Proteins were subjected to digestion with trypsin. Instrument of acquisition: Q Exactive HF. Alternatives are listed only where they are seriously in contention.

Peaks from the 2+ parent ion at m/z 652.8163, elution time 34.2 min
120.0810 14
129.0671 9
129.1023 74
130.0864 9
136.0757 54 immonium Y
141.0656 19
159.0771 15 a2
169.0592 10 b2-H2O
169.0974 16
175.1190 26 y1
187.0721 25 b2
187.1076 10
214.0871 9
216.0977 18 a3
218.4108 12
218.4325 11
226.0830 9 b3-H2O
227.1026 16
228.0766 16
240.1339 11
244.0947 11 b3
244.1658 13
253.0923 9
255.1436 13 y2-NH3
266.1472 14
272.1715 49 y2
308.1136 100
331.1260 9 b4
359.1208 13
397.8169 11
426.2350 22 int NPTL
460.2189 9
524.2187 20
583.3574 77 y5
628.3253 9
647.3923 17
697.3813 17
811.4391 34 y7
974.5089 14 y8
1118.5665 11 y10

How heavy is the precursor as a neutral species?
The value is 1303.618 Da, the product of (m/z − 1.00728) and 2.

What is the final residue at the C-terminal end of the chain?
Arginine, i.e. R.

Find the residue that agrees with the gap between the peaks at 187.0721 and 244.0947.
Peak-to-peak difference 57.0226; matches glycine (G), residue mass 57.0215.

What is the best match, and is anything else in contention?
ADGSYNNPTLPR, 0.99

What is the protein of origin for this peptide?
Linoleate 10R-lipoxygenase (ALT_7317, A0AAN4TCS4, Aspergillus lentulus), residues 176 to 187 (not unique: other genes encoding it, 3).

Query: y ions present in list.
y1, y2, y5, y7, y8 and y10.